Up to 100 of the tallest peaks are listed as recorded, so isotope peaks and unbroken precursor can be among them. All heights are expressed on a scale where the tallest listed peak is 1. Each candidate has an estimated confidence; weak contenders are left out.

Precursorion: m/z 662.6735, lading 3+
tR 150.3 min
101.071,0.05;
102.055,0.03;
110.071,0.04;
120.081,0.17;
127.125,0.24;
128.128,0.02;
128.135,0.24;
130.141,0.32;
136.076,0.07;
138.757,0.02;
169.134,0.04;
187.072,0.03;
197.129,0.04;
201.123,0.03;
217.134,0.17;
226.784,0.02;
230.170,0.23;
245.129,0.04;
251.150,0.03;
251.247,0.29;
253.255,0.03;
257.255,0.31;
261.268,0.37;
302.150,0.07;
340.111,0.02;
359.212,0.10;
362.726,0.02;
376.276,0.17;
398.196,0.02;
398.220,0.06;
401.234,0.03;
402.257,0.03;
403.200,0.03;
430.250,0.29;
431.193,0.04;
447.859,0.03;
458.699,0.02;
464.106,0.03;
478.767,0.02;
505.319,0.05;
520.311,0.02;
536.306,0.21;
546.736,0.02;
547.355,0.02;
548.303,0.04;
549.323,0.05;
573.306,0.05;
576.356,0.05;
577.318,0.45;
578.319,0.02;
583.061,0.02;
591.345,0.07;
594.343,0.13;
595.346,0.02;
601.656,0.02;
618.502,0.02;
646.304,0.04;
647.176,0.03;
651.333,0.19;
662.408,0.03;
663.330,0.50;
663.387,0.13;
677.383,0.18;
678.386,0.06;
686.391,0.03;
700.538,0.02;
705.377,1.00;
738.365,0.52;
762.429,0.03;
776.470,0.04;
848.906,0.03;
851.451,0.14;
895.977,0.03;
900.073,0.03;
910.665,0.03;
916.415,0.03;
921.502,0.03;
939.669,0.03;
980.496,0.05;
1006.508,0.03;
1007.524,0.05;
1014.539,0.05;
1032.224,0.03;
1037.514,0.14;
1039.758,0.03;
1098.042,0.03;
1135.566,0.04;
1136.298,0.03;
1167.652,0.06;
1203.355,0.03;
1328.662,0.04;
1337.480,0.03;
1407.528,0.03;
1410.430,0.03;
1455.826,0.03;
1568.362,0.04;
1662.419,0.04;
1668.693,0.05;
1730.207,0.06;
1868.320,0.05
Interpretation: [TMT6plex]-EAFQPFGEISDC[Carbamidomethyl]K[TMT6plex] - 99%
Mods: a TMT 6/10/11-plex tag on the N-terminus, carbamidomethylation on C12 and a TMT 6/10/11-plex tag on K13
Calculated mass: 1984.9970 Da
Mass error: +0.8 ppm
Backbone bonds with an ion: 11 of 12
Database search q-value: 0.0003
Neutral mass: 1984.999 Da
Order not fixed by the main ion series: P5-F6
Peak labels:
- 101.071: imm. Q
- 102.055: imm. E
- 120.081: imm. F
- 127.125: reporter
- 128.128: reporter
- 128.135: reporter
- 130.141: reporter
- 187.072: internal-GE
- 201.123: internal-IS
- 217.134: internal-PF-CO
- 230.170: tag ion
- 245.129: internal-PF
- 302.150: internal-PFG
- 359.212: b1
- 376.276: y1
- 402.257: a2
- 430.250: b2
- 431.193: internal-PFGE
- 536.306: y2
- 549.323: a3
- 577.318: b3
- 578.319: b3 isotope
- 651.333: y3
- 677.383: a4
- 678.386: a4 isotope
- 705.377: b4
- 738.365: y4
- 851.451: y5
- 980.496: y6
- 1037.514: y7
- 1135.566: b8

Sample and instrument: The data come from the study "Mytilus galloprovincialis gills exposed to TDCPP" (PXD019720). Sample source (organism): Mytilus galloprovincialis. Gill proteins extracted in urea/thiourea/CHAPS, pooled (4 gills), acetone-precipitated, reduced, alkylated, trypsin-digested, TMT6plex-labelled, high-pH reversed-phase fractionated (8 fractions); nanoLC-MS/MS on an LTQ Orbitrap Elite. Sample details: run type: fraction series; material: gills; mixed conditions: control, solvent control (acetone) and TDCPP 10 µg/L at 7 and 28 days; extract: high pH reversed-phase peptide fraction; fraction: fraction 4. Cleavage enzyme: trypsin. Acquisition instrument: LTQ Orbitrap Elite.